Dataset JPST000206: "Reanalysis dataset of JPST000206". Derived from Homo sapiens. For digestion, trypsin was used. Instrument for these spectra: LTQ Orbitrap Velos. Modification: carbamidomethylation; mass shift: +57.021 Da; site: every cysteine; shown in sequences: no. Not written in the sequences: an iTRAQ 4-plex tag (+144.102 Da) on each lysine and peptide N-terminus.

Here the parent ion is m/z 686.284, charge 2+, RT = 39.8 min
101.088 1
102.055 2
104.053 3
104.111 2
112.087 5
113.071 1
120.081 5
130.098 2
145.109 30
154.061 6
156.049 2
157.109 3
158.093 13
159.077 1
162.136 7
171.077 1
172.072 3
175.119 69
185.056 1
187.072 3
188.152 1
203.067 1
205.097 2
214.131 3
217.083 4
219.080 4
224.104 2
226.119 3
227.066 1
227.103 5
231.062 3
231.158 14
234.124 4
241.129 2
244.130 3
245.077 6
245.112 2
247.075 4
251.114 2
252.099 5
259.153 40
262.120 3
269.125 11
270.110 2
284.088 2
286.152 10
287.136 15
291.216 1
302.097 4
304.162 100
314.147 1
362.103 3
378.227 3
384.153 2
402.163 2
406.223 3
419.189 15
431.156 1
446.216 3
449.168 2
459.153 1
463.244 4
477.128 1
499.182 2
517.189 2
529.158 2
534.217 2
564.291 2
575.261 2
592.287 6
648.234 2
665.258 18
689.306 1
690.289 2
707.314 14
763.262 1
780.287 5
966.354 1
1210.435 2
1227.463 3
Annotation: 175.119 y1 +R, 304.162 y2 +E, 419.189 y3 +D, 534.217 y4 +D, 665.258 y5 +M, 780.287 y6 +D, 966.354 y8 +GE, 259.153 b1 +N, 406.223 b2 +F, 463.244 b3 +G, 592.287 b4 +E, 707.314 b5 +D, 157.109 y1-H2O, 158.093 y1-NH3, 286.152 y2-H2O, 287.136 y2-NH3, 402.163 y3-NH3, 517.189 y4-NH3, 648.234 y5-NH3, 763.262 y6-NH3, 446.216 b3-NH3, 575.261 b4-NH3, 689.306 b5-H2O, 690.289 b5-NH3, 231.158 a1, 378.227 a2, 564.291 a4, 159.077 GE-CO internal, 187.072 GE internal, 203.067 DD-CO internal, 205.097 FG internal, 217.083 ED-CO internal, 219.080 DM-CO internal, 227.066 ED-H2O internal, 231.062 DD internal, 245.077 ED internal, 247.075 DM internal, 284.088 GED-H2O internal, 302.097 GED internal, 362.103 DMD internal, 449.168 FGED internal, 477.128 DMDD internal, 102.055 imm E, 104.053 imm M, 112.087 imm R-NH3, 120.081 imm F, 145.109 intact tag
Ranked matches:
  NFGEDMDDER 99%
Molecular formula: C52[13C]3H82N15[15N]O23S | Explained intensity: 83% | Bond coverage: 9 of 9 | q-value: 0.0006